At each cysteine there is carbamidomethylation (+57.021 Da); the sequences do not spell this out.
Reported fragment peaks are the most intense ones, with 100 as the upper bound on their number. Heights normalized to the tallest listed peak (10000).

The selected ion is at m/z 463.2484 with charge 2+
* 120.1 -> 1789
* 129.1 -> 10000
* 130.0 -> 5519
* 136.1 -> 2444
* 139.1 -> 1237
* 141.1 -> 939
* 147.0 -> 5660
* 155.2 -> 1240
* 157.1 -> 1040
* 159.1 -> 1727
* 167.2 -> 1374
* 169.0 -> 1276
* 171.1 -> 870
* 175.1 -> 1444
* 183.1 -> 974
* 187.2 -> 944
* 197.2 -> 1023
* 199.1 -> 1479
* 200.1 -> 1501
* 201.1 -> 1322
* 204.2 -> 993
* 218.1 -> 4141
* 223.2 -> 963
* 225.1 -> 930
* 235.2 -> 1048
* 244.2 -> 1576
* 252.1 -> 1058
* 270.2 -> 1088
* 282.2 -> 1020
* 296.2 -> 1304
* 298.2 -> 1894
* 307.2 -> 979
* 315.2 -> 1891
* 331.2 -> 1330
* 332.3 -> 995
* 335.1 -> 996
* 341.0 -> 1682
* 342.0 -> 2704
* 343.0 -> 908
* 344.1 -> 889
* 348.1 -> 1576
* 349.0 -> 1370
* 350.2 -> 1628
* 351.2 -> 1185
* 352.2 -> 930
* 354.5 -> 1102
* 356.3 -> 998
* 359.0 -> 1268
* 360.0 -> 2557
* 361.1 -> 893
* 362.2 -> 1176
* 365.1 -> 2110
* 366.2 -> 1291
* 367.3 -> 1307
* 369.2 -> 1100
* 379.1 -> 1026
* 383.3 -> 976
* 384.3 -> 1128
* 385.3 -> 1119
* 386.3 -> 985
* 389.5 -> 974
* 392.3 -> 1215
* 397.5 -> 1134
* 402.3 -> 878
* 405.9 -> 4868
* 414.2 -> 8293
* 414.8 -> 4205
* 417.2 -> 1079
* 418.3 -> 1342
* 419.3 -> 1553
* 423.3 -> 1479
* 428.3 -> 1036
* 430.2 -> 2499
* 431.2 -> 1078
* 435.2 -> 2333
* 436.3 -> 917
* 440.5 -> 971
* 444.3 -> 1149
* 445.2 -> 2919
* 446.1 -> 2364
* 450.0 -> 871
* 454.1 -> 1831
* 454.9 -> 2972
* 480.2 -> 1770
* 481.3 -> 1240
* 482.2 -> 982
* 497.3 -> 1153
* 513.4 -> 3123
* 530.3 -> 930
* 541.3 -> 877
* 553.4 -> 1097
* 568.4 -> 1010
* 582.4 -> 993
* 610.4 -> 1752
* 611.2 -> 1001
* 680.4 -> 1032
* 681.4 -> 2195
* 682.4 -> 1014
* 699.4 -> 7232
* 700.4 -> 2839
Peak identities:
| m/z | ion |
|---|---|
| 147.0 | y1 +K |
| 218.1 | y2 +A |
| 331.2 | y3 +I |
| 444.3 | y4 +L |
| 315.2 | b2 +KW |
| 129.1 | y1-H2O |
| 513.4 | y5-H3PO4 |
| 699.4 | y6-H3PO4 |
| 497.3 | b4-H3PO4 |
| 610.4 | b5-H3PO4 |
| 681.4 | b6-H3PO4 |
| 414.2 | precursor-H3PO4 2+ |
| 159.1 | immonium W |
| 682.4 | b6-H3PO4 13C |
| 700.4 | y6-H3PO4 13C |
Peptide candidates:
1) KWS[Phospho]LIAK (90%)
2) KDRLS[Phospho]VK (5%)
Modifications: phosphorylation on S3 | Elemental formula: C41H69N10O12P | Explained intensity: 30% | Backbone bonds with an ion: 5 of 6 | Order not fixed by the main ion series: K1-W2

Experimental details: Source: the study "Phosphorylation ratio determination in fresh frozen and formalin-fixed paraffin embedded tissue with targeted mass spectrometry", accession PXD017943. Material from Homo sapiens was analysed. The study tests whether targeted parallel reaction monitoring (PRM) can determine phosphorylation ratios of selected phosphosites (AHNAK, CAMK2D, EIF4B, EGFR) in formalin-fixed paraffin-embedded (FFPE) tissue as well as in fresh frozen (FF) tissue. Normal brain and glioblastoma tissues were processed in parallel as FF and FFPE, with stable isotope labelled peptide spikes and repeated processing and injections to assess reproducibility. Sample conditions: material: fresh frozen brain tissue; clinical group: normal brain. Instrument for these spectra: Orbitrap Fusion Lumos. Fragment tolerance: 0.5 m/z.